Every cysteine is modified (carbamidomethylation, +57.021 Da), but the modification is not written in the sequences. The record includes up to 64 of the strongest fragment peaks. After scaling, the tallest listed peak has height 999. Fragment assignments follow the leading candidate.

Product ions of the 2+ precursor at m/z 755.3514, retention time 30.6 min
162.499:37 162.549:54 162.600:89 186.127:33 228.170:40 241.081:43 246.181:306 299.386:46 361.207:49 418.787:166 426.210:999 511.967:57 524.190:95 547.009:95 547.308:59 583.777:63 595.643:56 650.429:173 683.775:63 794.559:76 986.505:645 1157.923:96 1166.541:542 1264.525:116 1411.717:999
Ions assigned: y2 246.181, y3 361.207, y5 547.308, y9 986.505, b4 524.190, b11 1264.525, y2-H2O 228.170, b4-H3PO4 426.210, b11-H3PO4 1166.541, b11-H3PO4²⁺ 583.777
Candidate: GRET[Phospho]PENVSVDVK
Assignment confidence: 90%
Other contenders: n/a
Mods: phosphorylation on T4; Precursor error: +0.7 ppm; Explained intensity: 58%; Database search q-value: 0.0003; Protein: Synemin (LOC113070230, A0A6P6MT40); Residues: 884-896; Precursor neutral mass: 1508.688 Da; Residues the ladder does not order: G1-T4, P5-V8, S9-V10, V12-K13

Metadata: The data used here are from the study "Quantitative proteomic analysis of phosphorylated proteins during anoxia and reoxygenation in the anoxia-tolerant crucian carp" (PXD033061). Biological source: Carassius carassius. Digestion protease: trypsin. MS used: Q Exactive.